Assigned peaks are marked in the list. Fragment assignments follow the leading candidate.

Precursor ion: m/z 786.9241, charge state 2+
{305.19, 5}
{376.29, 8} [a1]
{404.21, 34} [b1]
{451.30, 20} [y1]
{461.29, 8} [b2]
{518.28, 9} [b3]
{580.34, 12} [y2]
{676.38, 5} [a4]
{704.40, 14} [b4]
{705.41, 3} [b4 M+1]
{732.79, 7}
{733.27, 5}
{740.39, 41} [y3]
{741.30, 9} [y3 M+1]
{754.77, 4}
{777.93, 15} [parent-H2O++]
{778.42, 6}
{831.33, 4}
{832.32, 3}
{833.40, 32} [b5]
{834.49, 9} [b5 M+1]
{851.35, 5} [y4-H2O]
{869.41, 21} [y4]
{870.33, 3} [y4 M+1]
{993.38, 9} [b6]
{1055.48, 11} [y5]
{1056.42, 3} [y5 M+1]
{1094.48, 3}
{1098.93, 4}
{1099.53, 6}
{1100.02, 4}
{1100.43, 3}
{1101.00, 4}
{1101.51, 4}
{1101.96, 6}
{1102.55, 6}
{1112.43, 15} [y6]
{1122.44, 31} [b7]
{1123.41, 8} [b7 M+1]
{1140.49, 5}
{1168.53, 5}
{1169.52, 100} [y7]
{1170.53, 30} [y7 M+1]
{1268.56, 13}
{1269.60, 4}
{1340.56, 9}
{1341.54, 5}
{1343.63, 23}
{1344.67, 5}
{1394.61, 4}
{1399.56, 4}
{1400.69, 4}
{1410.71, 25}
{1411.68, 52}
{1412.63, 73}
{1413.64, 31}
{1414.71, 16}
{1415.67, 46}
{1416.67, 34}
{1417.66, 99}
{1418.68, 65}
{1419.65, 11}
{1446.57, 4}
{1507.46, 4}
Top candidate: [TMTpro]-VGGWEC[Carbamidomethyl]EK[TMTpro]
ID confidence: 0.99
Formula: C57[13C]14H111N13[15N]4O20S; Theoretical neutral mass: 1571.8263 Da; Explained intensity: 42%; Cleavages seen: 7 of 7; Precursor neutral mass: 1571.834 Da; Stretches of unproven order: none

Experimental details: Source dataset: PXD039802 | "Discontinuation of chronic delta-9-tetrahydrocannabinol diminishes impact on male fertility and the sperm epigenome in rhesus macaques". The sample derives from Macaca mulatta. The sample: run type: fraction series; material: seminal fluid; mixed conditions: pre-THC, moderate THC, heavy THC and post-discontinuation samples plus pooled reference. Protease used: trypsin. Spectra were acquired on Orbitrap Fusion. Low-resolution MS/MS; allow 0.5 m/z on fragment masses.